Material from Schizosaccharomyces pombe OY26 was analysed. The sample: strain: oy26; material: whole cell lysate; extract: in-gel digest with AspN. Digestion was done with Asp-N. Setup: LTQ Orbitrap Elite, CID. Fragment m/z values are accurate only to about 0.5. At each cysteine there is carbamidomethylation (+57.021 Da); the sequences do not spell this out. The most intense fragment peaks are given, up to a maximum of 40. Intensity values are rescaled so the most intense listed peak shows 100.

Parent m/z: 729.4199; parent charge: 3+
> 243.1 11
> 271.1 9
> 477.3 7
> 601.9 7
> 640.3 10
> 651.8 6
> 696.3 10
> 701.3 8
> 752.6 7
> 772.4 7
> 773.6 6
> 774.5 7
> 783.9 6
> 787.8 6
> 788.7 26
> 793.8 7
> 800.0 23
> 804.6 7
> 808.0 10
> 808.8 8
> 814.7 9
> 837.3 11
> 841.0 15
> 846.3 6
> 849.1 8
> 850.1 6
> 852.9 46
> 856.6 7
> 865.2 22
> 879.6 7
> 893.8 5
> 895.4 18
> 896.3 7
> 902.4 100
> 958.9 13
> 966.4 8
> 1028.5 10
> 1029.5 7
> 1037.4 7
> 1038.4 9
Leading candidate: (ac)-DLIVEAINKAGYEGKIKIGL, 25%
Precursor neutral mass: 2185.238 Da
Fragment matches: 243.1: a2, 271.1: b2, 601.9: y17(3+), 696.3: y13(2+), 752.6: y14(2+), 852.9: y16(2+), 902.4: y17(2+), 958.9: y18(2+), 1028.5: b19(2+), 1038.4: b9